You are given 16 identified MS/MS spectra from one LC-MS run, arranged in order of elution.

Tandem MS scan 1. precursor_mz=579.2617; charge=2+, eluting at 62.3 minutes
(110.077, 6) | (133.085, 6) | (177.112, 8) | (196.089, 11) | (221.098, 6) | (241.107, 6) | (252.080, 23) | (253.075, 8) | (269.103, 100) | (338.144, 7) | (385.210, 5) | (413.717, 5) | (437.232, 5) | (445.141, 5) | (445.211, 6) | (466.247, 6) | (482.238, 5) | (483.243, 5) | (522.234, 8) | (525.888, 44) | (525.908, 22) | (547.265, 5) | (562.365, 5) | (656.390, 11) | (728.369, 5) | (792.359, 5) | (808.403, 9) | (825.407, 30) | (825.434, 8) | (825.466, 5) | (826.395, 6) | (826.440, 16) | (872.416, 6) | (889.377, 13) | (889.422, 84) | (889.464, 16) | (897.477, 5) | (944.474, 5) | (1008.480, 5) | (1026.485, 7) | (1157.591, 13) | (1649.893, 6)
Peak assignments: 792.36 -> y8, 889.42 -> y9, 445.21 -> y9++, 1026.49 -> y10, 269.10 -> b2, 728.37 -> y8-CH4SO, 241.11 -> a2, 547.27 -> parent-CH4SO++
Shortlist: {"MHPGNNVGM(ox)GK": "90%"}
Matched intensity: 39%; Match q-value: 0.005; Precursor neutral mass: 1156.509 Da; Residues the ladder does not order: G4-K11

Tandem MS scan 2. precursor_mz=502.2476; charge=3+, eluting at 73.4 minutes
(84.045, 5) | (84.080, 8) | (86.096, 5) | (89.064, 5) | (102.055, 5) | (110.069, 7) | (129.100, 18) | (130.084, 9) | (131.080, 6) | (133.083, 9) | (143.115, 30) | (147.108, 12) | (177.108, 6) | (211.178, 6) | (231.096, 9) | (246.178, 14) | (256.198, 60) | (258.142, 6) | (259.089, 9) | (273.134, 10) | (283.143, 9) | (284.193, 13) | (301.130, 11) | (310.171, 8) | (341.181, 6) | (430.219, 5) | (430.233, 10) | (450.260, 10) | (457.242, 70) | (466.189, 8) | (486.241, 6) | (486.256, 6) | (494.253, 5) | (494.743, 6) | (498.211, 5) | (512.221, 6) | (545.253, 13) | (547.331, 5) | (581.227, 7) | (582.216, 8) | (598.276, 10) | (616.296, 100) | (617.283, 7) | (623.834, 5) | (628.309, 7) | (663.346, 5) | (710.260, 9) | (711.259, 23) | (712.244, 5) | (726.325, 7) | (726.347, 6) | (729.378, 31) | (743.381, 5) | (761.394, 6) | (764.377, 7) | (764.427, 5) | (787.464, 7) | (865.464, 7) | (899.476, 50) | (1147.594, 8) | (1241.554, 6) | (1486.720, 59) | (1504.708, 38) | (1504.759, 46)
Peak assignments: 246.18 -> y2, 761.39 -> y6, 1147.59 -> y9, 623.83 -> y10++, 259.09 -> b2, 486.26 -> b4, 130.08 -> y1-NH3, 743.38 -> y6-H2O, 598.28 -> b5-NH3, 726.33 -> b6-H2O, 1241.55 -> b10-H2O, 102.06 -> a1, 231.10 -> a2, 84.05 -> immonium E-H2O, 84.08 -> immonium K-NH3
Shortlist: {"EEVKEEEKEEVK": "90%"}
Matched intensity: 12%; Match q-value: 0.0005; Precursor neutral mass: 1503.721 Da; Residues the ladder does not order: E7-E10, V11-K12

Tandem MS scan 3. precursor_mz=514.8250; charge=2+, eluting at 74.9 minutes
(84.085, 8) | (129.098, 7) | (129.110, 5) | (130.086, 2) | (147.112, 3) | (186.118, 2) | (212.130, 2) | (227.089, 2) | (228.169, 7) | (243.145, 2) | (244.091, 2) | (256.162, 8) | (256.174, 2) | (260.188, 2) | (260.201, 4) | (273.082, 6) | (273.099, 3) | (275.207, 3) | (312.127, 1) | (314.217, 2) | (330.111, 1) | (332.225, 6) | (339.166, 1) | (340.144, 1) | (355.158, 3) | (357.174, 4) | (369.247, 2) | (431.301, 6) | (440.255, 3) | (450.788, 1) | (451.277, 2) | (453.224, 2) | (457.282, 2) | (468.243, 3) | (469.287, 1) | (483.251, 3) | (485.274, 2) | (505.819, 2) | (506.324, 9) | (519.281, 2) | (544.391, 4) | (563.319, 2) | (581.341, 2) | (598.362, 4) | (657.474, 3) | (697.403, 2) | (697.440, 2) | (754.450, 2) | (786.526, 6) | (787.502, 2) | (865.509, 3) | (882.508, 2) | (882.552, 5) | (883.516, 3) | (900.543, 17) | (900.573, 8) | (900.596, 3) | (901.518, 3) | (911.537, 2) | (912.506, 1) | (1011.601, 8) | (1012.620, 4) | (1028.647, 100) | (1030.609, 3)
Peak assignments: 147.11 -> y1, 275.21 -> y2, 332.23 -> y3, 431.30 -> y4, 544.39 -> y5, 657.47 -> y6, 786.53 -> y7, 900.54 -> y8, 450.79 -> y8++, 243.15 -> b2, 485.27 -> b4, 598.36 -> b5, 697.44 -> b6, 754.45 -> b7, 882.55 -> b8, 130.09 -> y1-NH3, 883.52 -> y8-NH3, 355.16 -> b3-NH3, 468.24 -> b4-NH3, 581.34 -> b5-NH3, 865.51 -> b8-NH3, 457.28 -> a4, 505.82 -> parent-H2O++, 506.32 -> parent-NH3++, 1028.65 -> parent
Shortlist: {"KNELIVGKK": "99%"}
Matched intensity: 61%; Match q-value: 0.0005; Precursor neutral mass: 1027.635 Da; Residues the ladder does not order: none

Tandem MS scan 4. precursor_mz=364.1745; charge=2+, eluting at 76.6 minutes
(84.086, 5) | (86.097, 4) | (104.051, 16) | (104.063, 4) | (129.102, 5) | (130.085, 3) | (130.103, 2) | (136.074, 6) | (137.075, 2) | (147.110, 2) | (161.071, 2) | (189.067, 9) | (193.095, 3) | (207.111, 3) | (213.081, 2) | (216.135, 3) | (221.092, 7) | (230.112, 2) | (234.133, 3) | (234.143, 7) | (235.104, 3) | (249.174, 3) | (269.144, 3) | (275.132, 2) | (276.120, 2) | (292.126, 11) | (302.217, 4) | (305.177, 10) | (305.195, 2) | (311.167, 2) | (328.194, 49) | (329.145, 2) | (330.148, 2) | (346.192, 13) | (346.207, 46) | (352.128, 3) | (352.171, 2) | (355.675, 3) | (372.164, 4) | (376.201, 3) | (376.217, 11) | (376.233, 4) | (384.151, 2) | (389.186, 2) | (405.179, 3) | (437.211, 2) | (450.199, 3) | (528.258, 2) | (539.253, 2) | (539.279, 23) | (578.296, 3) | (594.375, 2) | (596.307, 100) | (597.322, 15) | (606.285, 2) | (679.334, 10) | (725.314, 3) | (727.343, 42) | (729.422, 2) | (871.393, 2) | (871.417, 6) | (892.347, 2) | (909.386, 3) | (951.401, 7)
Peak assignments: 147.11 -> y1, 234.14 -> y2, 305.18 -> y3, 376.22 -> y4, 539.28 -> y5, 596.31 -> y6, 189.07 -> b2, 352.13 -> b3, 129.10 -> y1-H2O, 130.09 -> y1-NH3, 216.14 -> y2-H2O, 578.30 -> y6-H2O, 161.07 -> a2, 727.34 -> parent, 230.11 -> internal AAS, 292.13 -> internal GYA, 104.05 -> immonium M, 136.07 -> immonium Y
Shortlist: {"MGYAASK": "99%"}
Matched intensity: 50%; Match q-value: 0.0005; Precursor neutral mass: 726.334 Da; Residues the ladder does not order: none

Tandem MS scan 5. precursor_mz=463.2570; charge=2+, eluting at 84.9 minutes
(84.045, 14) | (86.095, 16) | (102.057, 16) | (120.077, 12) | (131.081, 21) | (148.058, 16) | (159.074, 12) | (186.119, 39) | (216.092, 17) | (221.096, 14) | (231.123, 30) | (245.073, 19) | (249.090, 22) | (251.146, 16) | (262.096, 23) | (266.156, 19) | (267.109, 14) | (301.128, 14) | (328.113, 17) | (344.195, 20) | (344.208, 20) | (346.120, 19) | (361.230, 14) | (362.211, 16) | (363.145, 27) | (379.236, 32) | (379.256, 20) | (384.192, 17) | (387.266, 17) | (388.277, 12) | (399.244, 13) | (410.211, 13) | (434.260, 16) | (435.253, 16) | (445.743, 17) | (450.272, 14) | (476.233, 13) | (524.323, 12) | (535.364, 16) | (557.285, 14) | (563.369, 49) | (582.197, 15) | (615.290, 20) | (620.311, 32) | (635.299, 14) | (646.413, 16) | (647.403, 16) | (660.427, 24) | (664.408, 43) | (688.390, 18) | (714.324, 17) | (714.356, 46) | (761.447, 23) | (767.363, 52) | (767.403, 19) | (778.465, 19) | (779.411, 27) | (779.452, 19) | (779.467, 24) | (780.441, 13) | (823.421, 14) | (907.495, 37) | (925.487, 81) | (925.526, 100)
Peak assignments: 148.06 -> y1, 262.10 -> y2, 363.15 -> y3, 476.23 -> y4, 266.16 -> b2, 379.24 -> b3, 450.27 -> b4, 563.37 -> b5, 664.41 -> b6, 778.47 -> b7, 245.07 -> y2-NH3, 346.12 -> y3-NH3, 779.41 -> y7-H2O, 361.23 -> b3-H2O, 362.21 -> b3-NH3, 646.41 -> b6-H2O, 535.36 -> a5, 84.05 -> immonium E-H2O, 86.10 -> immonium L/I
Shortlist: {"KHIALTNE": "98%"}
Matched intensity: 28%; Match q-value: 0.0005; Precursor neutral mass: 924.499 Da; Residues the ladder does not order: K1-H2

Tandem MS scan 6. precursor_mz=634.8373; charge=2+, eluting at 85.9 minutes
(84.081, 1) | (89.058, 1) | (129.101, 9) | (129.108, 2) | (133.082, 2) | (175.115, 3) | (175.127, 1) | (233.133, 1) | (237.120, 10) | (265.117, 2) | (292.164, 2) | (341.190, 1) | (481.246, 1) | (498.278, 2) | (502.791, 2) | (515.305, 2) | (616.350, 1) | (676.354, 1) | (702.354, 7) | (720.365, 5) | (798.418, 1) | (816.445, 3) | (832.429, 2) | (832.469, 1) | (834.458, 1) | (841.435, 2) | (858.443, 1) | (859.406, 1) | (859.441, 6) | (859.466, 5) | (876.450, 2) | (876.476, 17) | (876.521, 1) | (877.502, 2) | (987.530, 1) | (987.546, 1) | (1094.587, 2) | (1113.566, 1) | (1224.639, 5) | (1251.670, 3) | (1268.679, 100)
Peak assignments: 515.31 -> y4, 616.35 -> y5, 876.48 -> y7, 502.79 -> y8++, 265.12 -> b2, 498.28 -> y4-NH3, 858.44 -> y7-H2O, 859.44 -> y7-NH3, 987.53 -> y8-NH3, 237.12 -> a2, 1268.68 -> parent, 702.35 -> internal PYTPSR, 84.08 -> immonium K-NH3
Shortlist: {"TYKPYTPSRR": "90%"}
Matched intensity: 71%; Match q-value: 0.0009; Precursor neutral mass: 1267.660 Da; Residues the ladder does not order: T1-Y2, P4-Y5, P7-R10

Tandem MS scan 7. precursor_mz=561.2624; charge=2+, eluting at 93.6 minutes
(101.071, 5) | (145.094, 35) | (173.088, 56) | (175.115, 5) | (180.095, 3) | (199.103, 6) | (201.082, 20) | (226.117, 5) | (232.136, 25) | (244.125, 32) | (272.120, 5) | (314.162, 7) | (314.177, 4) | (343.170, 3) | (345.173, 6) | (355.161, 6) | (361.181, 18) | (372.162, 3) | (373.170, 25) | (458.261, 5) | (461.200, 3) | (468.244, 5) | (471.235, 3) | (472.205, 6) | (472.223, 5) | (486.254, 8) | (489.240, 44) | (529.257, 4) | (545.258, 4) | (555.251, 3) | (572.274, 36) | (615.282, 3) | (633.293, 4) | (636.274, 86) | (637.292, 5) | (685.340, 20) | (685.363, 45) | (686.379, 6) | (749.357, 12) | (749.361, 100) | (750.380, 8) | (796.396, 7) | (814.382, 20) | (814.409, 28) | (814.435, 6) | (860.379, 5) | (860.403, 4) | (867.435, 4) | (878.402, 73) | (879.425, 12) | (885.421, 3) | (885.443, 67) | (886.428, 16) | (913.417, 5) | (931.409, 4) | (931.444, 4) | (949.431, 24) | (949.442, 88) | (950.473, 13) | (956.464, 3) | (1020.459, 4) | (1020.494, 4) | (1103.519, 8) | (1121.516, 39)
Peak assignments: 232.14 -> y2, 361.18 -> y3, 489.24 -> y4, 636.27 -> y5, 749.36 -> y6, 878.40 -> y7, 949.44 -> y8, 244.13 -> b3, 373.17 -> b4, 486.25 -> b5, 633.29 -> b6, 343.17 -> y3-H2O, 471.24 -> y4-H2O, 572.27 -> y5-CH4SO, 685.36 -> y6-CH4SO, 860.40 -> y7-H2O, 885.44 -> y8-CH4SO, 226.12 -> b3-H2O, 355.16 -> b4-H2O, 468.24 -> b5-H2O, 615.28 -> b6-H2O, 345.17 -> a4, 458.26 -> a5, 1121.52 -> parent, 101.07 -> immonium Q
Shortlist: {"TAAELM(ox)QEGR": "99%"}
Matched intensity: 66%; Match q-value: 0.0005; Precursor neutral mass: 1120.510 Da; Residues the ladder does not order: T1-A2, G9-R10

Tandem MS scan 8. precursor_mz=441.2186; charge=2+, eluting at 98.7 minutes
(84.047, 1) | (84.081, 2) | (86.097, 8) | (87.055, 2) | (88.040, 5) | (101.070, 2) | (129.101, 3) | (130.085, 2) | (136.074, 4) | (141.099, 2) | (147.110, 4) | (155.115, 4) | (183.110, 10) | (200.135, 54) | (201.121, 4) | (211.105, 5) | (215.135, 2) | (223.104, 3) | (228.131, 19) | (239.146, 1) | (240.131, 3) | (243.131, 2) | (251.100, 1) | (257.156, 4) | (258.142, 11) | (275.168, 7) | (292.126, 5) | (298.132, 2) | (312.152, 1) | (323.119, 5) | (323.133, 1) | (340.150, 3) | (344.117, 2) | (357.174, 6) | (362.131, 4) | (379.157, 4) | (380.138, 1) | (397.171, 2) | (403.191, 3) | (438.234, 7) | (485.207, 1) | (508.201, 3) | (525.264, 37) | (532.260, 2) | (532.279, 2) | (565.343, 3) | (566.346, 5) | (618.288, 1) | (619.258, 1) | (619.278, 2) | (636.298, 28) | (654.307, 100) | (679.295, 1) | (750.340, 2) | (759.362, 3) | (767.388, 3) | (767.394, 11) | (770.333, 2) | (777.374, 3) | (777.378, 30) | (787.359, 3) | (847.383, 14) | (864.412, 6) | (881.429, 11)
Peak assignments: 275.17 -> y2, 438.23 -> y3, 525.26 -> y4, 654.31 -> y5, 767.39 -> y6, 228.13 -> b2, 357.17 -> b3, 129.10 -> y1-H2O, 130.09 -> y1-NH3, 258.14 -> y2-NH3, 636.30 -> y5-H2O, 211.11 -> b2-NH3, 340.15 -> b3-NH3, 87.06 -> a1, 881.43 -> parent, 243.13 -> internal LE, 251.10 -> internal SY, 292.13 -> internal YQ, 379.16 -> internal SYQ, 508.20 -> internal ESYQ, 84.08 -> immonium K-NH3, 86.10 -> immonium L/I, 101.07 -> immonium Q, 136.07 -> immonium Y
Shortlist: {"NLESYQK": "99%"}
Matched intensity: 58%; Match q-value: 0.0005; Precursor neutral mass: 880.423 Da; Residues the ladder does not order: Q6-K7

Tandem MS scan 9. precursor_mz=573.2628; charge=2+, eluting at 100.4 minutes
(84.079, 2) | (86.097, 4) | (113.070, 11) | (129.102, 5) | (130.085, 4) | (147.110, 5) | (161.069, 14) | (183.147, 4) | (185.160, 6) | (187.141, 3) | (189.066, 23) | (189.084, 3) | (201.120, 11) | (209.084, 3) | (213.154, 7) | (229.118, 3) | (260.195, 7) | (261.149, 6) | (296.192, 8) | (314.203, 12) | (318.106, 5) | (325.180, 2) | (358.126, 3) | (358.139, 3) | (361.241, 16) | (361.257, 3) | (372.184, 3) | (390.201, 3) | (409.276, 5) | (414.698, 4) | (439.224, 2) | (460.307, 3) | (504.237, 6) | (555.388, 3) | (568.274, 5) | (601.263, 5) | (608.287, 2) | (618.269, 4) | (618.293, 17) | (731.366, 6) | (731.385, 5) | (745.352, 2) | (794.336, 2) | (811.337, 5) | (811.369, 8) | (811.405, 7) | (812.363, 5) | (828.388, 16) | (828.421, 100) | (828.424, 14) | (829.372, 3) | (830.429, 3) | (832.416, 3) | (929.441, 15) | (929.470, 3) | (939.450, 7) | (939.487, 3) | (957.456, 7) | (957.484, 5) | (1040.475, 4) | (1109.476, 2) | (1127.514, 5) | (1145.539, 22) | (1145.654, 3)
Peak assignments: 745.35 -> y6, 929.44 -> y8, 811.34 -> b7, 129.10 -> y1-H2O, 130.09 -> y1-NH3, 504.24 -> y4-NH3, 189.08 -> a2, 84.08 -> immonium K-NH3
Shortlist: {"DTPSHSWTSK": "90%"}
Matched intensity: 8%; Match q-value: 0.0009; Precursor neutral mass: 1144.511 Da; Residues the ladder does not order: D1-T2, P3-S4, H5-W7, T8-K10

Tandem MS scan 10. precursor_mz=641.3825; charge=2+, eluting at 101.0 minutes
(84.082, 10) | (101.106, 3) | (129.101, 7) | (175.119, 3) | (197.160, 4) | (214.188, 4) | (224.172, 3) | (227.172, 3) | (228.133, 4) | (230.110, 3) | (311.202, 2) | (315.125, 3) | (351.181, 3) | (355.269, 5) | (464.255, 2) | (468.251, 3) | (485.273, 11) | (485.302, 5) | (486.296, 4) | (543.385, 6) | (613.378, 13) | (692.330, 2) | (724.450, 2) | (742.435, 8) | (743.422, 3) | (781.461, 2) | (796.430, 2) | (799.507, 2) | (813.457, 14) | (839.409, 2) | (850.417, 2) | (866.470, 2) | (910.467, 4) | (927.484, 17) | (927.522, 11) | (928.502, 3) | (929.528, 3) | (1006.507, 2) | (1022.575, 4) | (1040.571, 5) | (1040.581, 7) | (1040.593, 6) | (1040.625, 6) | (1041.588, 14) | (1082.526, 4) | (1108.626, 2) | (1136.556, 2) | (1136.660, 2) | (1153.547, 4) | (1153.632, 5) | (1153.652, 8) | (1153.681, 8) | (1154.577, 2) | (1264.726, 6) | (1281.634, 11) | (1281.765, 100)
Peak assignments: 175.12 -> y1, 613.38 -> y5, 742.44 -> y6, 813.46 -> y7, 927.48 -> y8, 464.26 -> y8++, 1040.58 -> y9, 1153.68 -> y10, 355.27 -> b3, 468.25 -> y4-NH3, 796.43 -> y7-NH3, 910.47 -> y8-NH3, 1022.58 -> y9-H2O, 1136.66 -> y10-NH3, 224.17 -> b2-H2O, 101.11 -> a1, 214.19 -> a2, 1281.77 -> parent, 84.08 -> immonium K-NH3
Shortlist: {"KLINAEKPNVR": "99%"}
Matched intensity: 56%; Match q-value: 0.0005; Precursor neutral mass: 1280.750 Da; Residues the ladder does not order: K7-V10

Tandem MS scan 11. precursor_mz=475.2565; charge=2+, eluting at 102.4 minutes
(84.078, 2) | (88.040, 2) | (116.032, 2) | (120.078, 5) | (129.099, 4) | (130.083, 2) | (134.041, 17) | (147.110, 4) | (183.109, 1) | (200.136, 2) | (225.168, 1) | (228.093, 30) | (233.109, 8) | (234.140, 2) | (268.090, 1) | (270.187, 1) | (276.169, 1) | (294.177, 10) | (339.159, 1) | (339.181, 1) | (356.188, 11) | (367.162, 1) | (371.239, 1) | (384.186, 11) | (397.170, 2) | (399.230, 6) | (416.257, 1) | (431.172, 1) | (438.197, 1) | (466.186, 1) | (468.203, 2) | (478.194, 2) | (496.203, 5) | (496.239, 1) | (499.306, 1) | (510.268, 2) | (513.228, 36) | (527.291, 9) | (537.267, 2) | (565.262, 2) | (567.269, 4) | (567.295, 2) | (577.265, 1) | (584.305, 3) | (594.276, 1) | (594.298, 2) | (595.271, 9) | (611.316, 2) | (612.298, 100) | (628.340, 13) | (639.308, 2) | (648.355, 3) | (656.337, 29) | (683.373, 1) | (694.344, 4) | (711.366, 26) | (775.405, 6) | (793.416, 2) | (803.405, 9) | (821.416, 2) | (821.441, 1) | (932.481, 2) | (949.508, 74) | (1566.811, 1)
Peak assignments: 294.18 -> y2, 793.42 -> y6, 270.19 -> b2, 399.23 -> b3, 527.29 -> b4, 656.34 -> b5, 803.41 -> b6, 276.17 -> y2-H2O, 775.41 -> y6-H2O, 510.27 -> b4-NH3, 639.31 -> b5-NH3, 371.24 -> a3, 628.34 -> a5, 949.51 -> parent, 120.08 -> immonium F
Shortlist: {"RLEQEFK": "99%"}
Matched intensity: 34%; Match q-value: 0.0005; Precursor neutral mass: 948.498 Da; Residues the ladder does not order: none

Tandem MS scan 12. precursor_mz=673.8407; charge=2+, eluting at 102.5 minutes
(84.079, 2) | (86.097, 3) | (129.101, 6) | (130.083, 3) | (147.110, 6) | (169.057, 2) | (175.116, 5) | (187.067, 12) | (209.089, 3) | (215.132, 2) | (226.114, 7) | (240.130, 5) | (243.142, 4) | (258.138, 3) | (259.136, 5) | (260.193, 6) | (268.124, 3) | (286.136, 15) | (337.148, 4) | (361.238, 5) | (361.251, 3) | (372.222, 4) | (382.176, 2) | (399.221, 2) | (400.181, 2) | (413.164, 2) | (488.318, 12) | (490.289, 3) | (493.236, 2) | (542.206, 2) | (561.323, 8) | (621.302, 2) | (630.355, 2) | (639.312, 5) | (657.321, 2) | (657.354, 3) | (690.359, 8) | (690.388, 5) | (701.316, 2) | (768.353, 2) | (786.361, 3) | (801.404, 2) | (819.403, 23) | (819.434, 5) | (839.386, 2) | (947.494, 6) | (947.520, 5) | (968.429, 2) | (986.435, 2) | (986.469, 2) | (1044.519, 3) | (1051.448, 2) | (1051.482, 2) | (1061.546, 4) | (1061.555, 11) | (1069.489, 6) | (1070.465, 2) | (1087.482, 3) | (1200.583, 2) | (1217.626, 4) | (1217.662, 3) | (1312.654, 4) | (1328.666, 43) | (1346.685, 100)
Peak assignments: 147.11 -> y1, 260.19 -> y2, 361.24 -> y3, 490.29 -> y4, 561.32 -> y5, 690.36 -> y6, 819.40 -> y7, 947.49 -> y8, 1061.55 -> y9, 1217.63 -> y11, 187.07 -> b2, 286.14 -> b3, 400.18 -> b4, 657.32 -> b6, 786.36 -> b7, 986.44 -> b9, 1087.48 -> b10, 1200.58 -> b11, 129.10 -> y1-H2O, 130.08 -> y1-NH3, 801.40 -> y7-H2O, 1044.52 -> y9-NH3, 169.06 -> b2-H2O, 268.12 -> b3-H2O, 382.18 -> b4-H2O, 639.31 -> b6-H2O, 768.35 -> b7-H2O, 839.39 -> b8-H2O, 968.43 -> b9-H2O, 1069.49 -> b10-H2O, 1070.47 -> b10-NH3, 258.14 -> a3, 84.08 -> immonium K-NH3, 86.10 -> immonium L/I
Shortlist: {"EGVNKEEAETIK": "99%"}
Matched intensity: 39%; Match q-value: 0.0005; Precursor neutral mass: 1345.667 Da; Residues the ladder does not order: none

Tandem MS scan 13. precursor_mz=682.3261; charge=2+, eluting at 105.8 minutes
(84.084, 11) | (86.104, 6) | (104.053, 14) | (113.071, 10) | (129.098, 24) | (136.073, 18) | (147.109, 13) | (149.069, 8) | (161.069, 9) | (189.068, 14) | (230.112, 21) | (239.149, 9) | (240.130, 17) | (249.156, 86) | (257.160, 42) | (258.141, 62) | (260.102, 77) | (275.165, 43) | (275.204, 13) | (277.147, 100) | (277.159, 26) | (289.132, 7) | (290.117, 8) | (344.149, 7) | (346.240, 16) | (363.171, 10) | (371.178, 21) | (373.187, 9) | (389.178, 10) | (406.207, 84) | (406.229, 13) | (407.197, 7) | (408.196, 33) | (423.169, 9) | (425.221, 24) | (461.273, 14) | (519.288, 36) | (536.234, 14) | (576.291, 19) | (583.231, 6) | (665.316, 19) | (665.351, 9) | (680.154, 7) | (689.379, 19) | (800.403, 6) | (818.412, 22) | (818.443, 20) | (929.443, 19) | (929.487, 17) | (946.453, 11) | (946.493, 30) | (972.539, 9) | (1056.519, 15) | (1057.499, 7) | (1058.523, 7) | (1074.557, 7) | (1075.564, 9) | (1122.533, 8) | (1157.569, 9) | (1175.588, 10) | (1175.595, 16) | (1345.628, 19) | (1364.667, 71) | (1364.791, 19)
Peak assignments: 147.11 -> y1, 275.20 -> y2, 346.24 -> y3, 461.27 -> y4, 576.29 -> y5, 689.38 -> y6, 818.41 -> y7, 946.49 -> y8, 1074.56 -> y9, 1175.59 -> y10, 189.07 -> b2, 290.12 -> b3, 800.40 -> y7-H2O, 929.44 -> y8-NH3, 1056.52 -> y9-H2O, 1057.50 -> y9-NH3, 1157.57 -> y10-H2O, 104.05 -> immonium M, 1075.56 -> y9 isotope
Shortlist: {"GMTQQELDDAKK": "99%"}
Matched intensity: 19%; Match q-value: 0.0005; Precursor neutral mass: 1362.638 Da; Residues the ladder does not order: G1-M2

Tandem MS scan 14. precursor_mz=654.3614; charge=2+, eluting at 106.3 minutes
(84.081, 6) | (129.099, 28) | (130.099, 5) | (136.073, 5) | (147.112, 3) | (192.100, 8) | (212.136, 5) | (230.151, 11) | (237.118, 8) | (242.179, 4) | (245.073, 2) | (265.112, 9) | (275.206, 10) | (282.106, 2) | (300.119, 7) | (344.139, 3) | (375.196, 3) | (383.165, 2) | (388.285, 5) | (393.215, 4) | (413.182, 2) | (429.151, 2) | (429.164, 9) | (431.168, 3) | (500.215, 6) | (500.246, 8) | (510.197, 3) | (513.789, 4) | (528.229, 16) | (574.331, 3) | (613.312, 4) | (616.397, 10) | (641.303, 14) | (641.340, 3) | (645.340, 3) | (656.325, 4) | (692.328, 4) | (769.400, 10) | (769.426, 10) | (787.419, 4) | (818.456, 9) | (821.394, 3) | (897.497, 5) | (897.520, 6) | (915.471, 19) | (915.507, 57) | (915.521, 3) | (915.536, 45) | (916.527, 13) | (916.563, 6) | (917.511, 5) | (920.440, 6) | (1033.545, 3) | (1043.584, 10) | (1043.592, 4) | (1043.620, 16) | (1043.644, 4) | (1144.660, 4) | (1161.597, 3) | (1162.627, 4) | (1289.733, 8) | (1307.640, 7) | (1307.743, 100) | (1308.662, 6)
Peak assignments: 147.11 -> y1, 275.21 -> y2, 388.29 -> y3, 616.40 -> y5, 818.46 -> y7, 915.52 -> y8, 1043.62 -> y9, 1144.66 -> y10, 393.22 -> b3, 692.33 -> b6, 920.44 -> b8, 1161.60 -> b10, 897.50 -> y8-H2O, 513.79 -> y9-NH3++, 375.20 -> b3-H2O, 84.08 -> immonium K-NH3
Shortlist: {"YTKPSDEVLKK": "90%"}
Matched intensity: 16%; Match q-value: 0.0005; Precursor neutral mass: 1306.708 Da; Residues the ladder does not order: S5-D6, E7-V8

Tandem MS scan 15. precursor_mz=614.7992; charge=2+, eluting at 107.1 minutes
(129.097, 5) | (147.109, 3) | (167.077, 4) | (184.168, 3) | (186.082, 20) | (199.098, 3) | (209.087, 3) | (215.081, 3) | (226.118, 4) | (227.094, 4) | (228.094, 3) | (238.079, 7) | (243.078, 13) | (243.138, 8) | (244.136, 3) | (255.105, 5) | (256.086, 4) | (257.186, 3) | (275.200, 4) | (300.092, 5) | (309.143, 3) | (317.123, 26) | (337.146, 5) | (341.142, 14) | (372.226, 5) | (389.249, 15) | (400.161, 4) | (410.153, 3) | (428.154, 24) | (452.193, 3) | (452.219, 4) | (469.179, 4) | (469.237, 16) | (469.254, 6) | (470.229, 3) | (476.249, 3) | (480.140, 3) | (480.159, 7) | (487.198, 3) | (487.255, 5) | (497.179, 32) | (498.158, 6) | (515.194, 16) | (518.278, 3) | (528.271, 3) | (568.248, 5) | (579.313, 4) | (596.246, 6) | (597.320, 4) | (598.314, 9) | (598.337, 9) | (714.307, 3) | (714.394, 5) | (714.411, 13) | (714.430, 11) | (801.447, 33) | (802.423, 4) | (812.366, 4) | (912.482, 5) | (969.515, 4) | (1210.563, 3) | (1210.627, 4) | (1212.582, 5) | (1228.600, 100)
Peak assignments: 147.11 -> y1, 389.25 -> y3, 714.41 -> y6, 801.45 -> y7, 243.08 -> b2, 428.15 -> b4, 515.19 -> b5, 372.23 -> y3-NH3, 597.32 -> y5-H2O, 598.31 -> y5-NH3, 912.48 -> y8-NH3, 969.52 -> y9-NH3, 410.15 -> b4-H2O, 497.18 -> b5-H2O, 498.16 -> b5-NH3, 596.25 -> b6-H2O, 215.08 -> a2, 400.16 -> a4, 487.20 -> a5, 1228.60 -> parent, 341.14 -> internal PEN, 469.24 -> internal PENK
Shortlist: {"(pyro)-QMGQSVPENKK": "90%"}
Matched intensity: 60%; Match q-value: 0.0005; Precursor neutral mass: 1227.584 Da; Residues the ladder does not order: Q1-M2, G3-Q4, V6-E8, N9-K10

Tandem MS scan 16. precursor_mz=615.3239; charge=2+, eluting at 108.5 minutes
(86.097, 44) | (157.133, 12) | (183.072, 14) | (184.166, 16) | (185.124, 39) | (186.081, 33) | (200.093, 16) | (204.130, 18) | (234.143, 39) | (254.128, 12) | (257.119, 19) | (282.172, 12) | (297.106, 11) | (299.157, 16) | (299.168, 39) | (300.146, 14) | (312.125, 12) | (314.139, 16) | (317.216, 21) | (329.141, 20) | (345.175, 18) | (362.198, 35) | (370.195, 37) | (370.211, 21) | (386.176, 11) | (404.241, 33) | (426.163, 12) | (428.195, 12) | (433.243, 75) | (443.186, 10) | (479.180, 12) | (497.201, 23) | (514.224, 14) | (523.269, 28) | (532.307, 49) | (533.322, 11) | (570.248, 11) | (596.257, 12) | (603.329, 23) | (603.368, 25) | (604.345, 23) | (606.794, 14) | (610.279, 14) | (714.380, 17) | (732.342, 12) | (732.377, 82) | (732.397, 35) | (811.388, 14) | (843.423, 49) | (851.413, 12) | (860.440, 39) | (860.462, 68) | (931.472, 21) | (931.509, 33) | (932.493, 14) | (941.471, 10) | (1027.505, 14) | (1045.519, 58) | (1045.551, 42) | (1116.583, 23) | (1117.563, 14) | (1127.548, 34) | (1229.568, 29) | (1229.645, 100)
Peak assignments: 234.14 -> y2, 362.20 -> y3, 433.24 -> y4, 532.31 -> y5, 732.40 -> y7, 860.44 -> y8, 931.47 -> y9, 1045.52 -> y10, 523.27 -> y10++, 1116.58 -> y11, 299.17 -> b3, 370.21 -> b4, 345.18 -> y3-NH3, 714.38 -> y7-H2O, 843.42 -> y8-NH3, 1027.51 -> y10-H2O, 610.28 -> b6-NH3, 851.41 -> b9-NH3, 157.13 -> a2, 1229.65 -> parent, 329.14 -> internal AQE, 443.19 -> internal NAQE, 86.10 -> immonium L/I
Shortlist: {"IANAQEAVAQSK": "99%"}
Matched intensity: 46%; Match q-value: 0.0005; Precursor neutral mass: 1228.633 Da; Residues the ladder does not order: E6-A7, S11-K12

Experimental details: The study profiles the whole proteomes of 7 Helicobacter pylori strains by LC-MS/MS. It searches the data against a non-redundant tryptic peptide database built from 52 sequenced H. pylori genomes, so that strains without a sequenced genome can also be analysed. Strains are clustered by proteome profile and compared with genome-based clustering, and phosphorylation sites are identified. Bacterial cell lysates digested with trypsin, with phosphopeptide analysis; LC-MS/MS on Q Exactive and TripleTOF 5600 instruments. Conditions of this sample: organism: Helicobacter pylori. The protein sample was treated with trypsin for digestion.